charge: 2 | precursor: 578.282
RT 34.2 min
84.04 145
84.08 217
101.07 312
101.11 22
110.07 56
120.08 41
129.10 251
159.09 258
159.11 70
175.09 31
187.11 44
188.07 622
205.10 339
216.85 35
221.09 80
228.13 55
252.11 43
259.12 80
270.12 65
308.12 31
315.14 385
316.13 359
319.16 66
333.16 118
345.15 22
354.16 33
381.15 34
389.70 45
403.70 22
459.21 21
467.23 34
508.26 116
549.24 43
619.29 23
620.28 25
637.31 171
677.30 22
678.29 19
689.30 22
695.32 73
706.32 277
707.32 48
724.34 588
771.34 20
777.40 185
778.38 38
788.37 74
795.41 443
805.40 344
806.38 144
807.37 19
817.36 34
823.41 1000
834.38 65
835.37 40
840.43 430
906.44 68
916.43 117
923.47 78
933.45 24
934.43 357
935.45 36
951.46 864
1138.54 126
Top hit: KQNHESVQW
Match probability: 99%
PTMs: none; Calculated monoisotopic mass: 1154.5469 Da; Intensity explained: 72%; Bonds covered: 5 of 8; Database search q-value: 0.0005; Source protein: ATP-dependent RNA helicase DHX15 (DHX15, O43143); Position in protein: 635-643; Stretches of unproven order: K1-H4
Interpreted peaks: 205.10 y1, 333.16 y2, 508.26 b4, 637.31 b5, 319.16 b5^2, 724.34 b6, 823.41 b7, 951.46 b8, 315.14 y2-H2O, 316.13 y2-NH3, 619.29 b5-H2O, 620.28 b5-NH3, 706.32 b6-H2O, 707.32 b6-NH3, 805.40 b7-H2O, 806.38 b7-NH3, 933.45 b8-H2O, 934.43 b8-NH3, 467.23 b8-H2O^2, 101.11 a1, 795.41 a7, 923.47 a8, 159.11 SV-CO internal, 187.11 SV internal, 228.13 VQ internal, 252.11 NH internal, 381.15 NHE internal, 84.04 imm(E-H2O), 84.08 imm(K-NH3), 101.07 imm(Q), 110.07 imm(H), 159.09 imm(W)

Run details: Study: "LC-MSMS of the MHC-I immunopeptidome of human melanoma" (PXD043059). Sample source (organism): Homo sapiens. Sample conditions: extract: MHC class I immunoprecipitated peptides. The analysis was done without digesting the sample with a protease. The instrument in this experiment was orbitrap.